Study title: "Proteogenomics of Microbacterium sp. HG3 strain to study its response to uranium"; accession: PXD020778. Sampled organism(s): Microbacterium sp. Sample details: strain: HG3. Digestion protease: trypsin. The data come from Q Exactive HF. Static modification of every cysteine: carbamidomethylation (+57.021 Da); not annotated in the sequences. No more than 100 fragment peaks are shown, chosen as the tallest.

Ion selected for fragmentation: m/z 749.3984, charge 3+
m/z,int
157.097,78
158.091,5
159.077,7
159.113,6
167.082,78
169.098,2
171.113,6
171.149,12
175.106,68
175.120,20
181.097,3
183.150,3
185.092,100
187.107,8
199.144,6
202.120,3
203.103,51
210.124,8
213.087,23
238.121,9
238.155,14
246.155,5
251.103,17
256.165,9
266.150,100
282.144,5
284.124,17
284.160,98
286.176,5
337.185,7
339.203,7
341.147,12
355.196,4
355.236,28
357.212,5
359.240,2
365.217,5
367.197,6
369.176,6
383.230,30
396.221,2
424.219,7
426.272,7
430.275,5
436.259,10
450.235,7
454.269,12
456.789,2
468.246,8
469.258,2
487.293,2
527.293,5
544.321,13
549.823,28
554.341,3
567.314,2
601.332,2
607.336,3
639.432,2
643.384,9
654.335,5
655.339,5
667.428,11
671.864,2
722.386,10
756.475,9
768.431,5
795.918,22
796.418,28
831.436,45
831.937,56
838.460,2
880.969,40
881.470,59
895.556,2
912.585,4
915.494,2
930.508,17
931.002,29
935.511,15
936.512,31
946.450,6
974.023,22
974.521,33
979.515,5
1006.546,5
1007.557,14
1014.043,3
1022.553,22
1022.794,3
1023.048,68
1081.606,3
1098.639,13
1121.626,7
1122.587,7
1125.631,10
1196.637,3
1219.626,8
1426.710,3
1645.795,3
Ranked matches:
#1 TTPSVVAFTEDGERLVGQLAR (confidence 99%)
Modified residues: none | Molecular formula: C97H160N28O33 | Mass error: +1.4 ppm | Share of listed intensity explained: 61% | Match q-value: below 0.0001 | Measured neutral mass: 2245.173 Da
Ions assigned:
185.09 b2-H2O
266.15 int. PSV-H2O
284.16 int. PSV
175.11 a2
881.47 y16++ isotope
831.94 y15++ isotope
203.10 b2
831.44 y15++
880.97 y16++
974.52 y18++ isotope
383.23 int. PSVV
931.00 y17++ isotope
549.82 y10++
796.42 y14++ isotope
974.02 y18++
795.92 y14++
1022.55 y19++
175.12 y1
930.51 y17++
1098.64 y10
544.32 y5
454.27 int. PSVVA
722.39 y13++
643.38 y6
756.48 y7
468.25 b5-H2O
369.18 b4-H2O
527.29 y5-NH3
357.21 int. SVVA
286.18 int. SVV
246.16 y2
282.14 b3-H2O
158.09 y1-NH3
912.59 y8
1014.04 y19-NH3++
1081.61 y10-NH3
1196.64 y11-NH3
1426.71 y13-NH3
607.34 y11++
601.33 int. PSVVAF
895.56 y8-NH3
567.31 b6-H2O
671.86 y12++
359.24 y3
456.79 y8++
487.29 y4
Probable co-eluting peptide: RGALGVLPQDLPLQELDAAIR [z=3] - y4 430.28, b6 554.34, b7 667.43, y8 915.49, y10 1125.63